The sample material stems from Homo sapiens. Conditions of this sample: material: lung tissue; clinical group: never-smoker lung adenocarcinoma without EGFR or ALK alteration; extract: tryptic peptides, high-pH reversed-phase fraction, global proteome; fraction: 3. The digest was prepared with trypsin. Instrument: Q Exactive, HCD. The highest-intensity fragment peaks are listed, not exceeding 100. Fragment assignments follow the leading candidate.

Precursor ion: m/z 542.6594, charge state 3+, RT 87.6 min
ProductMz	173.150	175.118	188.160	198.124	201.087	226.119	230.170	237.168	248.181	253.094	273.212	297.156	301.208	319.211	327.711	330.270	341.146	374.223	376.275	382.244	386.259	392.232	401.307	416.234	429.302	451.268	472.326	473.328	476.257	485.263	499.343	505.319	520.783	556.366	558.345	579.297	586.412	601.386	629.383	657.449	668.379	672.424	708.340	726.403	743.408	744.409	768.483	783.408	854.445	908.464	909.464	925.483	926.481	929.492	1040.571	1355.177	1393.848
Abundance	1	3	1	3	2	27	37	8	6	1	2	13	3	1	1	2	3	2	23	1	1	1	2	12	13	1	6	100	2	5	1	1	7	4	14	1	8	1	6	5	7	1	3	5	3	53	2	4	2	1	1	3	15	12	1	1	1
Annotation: y1 (376.28) | y2 (473.33) | y2²⁺ (237.17) | y3 (586.41) | y4 (657.45) | b2 (429.30) | b3 (558.35) | b4 (629.38) | b5 (744.41) | b7²⁺ (485.26) | b8²⁺ (520.78) | y5-NH3 (768.48) | b5-H2O (726.40) | b7-H2O²⁺ (476.26) | a1 (330.27) | a2 (401.31) | a4 (601.39) | PQ-CO internal (198.12) | AE internal (201.09) | PQ internal (226.12) | PQA internal (297.16) | DPQ internal (341.15) | intact tag (230.17)
Peptide: K(tmt)AEADPQAIPK(tmt) - strong, 95%
Formula: C67[13C]8H126N16[15N]2O21 | Calculated mass: 1624.9554 Da | Mass error: +0.6 ppm | Explained intensity: 76% | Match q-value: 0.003 | Neutral mass: 1624.956 Da | Residues whose order the peaks leave open: K1-A2, P6-Q7